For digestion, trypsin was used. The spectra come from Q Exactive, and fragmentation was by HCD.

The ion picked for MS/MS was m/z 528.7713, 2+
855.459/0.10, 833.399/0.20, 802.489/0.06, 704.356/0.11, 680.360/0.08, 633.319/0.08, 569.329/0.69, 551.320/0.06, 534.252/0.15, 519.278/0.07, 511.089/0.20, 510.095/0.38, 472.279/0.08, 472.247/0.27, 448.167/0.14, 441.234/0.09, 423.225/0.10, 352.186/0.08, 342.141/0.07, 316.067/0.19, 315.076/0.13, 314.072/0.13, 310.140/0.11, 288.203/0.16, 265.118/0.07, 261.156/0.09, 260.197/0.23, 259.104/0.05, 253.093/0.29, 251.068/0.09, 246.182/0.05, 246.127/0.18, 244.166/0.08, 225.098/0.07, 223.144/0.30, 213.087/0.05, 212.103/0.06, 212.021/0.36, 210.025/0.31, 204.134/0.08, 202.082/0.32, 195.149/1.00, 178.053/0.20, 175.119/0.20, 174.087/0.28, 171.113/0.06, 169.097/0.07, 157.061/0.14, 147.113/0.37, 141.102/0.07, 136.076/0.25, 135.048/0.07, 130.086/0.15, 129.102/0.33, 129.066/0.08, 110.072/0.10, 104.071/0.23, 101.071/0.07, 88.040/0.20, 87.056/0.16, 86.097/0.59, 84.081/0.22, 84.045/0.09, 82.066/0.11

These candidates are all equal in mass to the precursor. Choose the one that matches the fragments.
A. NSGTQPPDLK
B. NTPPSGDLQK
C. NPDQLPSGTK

Best fit: A
For the b and y ions, the match counts are 7 for A, 1 for B and 3 for C.

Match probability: 99%
Peak annotations:
- y1 +K, 147.11
- y2 +L, 260.20
- y4 +PD, 472.28
- y5 +P, 569.33
- y8 +GTQ, 855.46
- b2 +NS, 202.08
- b3 +G, 259.10
- y1-H2O, 129.10
- y1-NH3, 130.09
- y5-H2O, 551.32
- y6-NH3, 680.36
- b4-H2O, 342.14
- a1, 87.06
- a2, 174.09
- internal PPD, 310.14
- internal PPDL, 423.23
- imm. Q-NH3, 84.05
- imm. K-NH3, 84.08
- imm. L/I, 86.10
- imm. D, 88.04
- imm. Q, 101.07